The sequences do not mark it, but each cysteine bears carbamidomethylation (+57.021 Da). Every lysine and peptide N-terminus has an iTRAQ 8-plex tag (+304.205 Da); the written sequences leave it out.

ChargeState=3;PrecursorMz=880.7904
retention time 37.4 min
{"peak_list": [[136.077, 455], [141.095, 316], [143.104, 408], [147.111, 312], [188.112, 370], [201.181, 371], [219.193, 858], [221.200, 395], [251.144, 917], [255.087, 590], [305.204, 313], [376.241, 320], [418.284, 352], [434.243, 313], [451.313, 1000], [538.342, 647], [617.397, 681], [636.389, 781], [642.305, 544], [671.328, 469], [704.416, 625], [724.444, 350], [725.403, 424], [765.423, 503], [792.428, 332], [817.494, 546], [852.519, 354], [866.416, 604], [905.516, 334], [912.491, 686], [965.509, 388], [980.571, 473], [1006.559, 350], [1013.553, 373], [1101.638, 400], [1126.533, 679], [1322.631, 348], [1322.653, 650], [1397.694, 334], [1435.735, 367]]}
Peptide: AGLASLYQDGSM[Oxidation]LTFEGQK
Est. probability: 90%
Chemical formula: C102[13C]14H186N28[15N]2O37S; Explained intensity: 33%; From protein: histidine kinase (Ahy_A03g010155, A0A445DLE0); Species: Arachis hypogaea; Neutral mass: 2639.349 Da
Peak annotations: {"immonium Y": 136.08, "b1": 376.24, "y1": 451.31, "b4": 617.40, "y3": 636.39, "b5": 704.42, "y4": 765.42, "b6": 817.49, "y5": 912.49, "b7": 980.57, "y6": 1013.55}

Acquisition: Origin (species): Arachis hypogaea. The sample: run type: fraction series; material: shell; extract: high-pH reversed-phase peptide fraction; itraq channels: mixed treatment conditions. The protease here was trypsin. The instrument used was TripleTOF 5600.